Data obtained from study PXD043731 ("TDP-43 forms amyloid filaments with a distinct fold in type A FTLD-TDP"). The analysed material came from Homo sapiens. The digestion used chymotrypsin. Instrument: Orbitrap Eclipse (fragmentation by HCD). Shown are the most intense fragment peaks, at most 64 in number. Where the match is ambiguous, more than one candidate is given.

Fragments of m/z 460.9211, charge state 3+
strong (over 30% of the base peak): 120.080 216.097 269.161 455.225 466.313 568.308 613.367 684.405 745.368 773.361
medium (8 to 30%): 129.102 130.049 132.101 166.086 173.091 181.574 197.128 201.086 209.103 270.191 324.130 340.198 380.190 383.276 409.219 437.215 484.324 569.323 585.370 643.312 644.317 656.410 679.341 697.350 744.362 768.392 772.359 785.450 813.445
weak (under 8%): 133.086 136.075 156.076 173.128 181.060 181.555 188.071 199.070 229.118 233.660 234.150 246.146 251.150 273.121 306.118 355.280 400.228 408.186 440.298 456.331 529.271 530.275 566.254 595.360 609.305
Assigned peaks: 613.367 b5; 455.225 y4; 269.161 y2; 568.308 y5; 684.405 b6; 466.313 b4-H2O; 813.445 b7; 484.324 b4; 340.198 y3; 383.276 b3; 585.370 a5; 324.130 int. DAH; 697.350 y6; 437.215 y4-H2O; 270.191 b2; 679.341 y6-H2O; 768.392 y7; 656.410 a6; 173.091 int. EA-CO; 785.450 a7; 201.086 int. EA; 132.101 y1; 209.103 int. AH; 355.280 a3; 251.150 y2-H2O; 595.360 b5-H2O; 456.331 a4; 234.150 b4-NH3²⁺; 233.660 b4-H2O²⁺; 229.118 int. ID
Best hit: RILTEAEIDAHL
Conf.: confident
Alternatives: none
Modified residues: none; Molecular formula: C60H101N17O20; Calculated mass: 1379.7409 Da; Error: +0.4 ppm; Intensity explained: 61%; Bond coverage: 10 of 11; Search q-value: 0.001; Source protein: Proteasome subunit alpha type-6 (PSMA6, P60900); Organism: Homo sapiens; Neutral mass: 1379.741 Da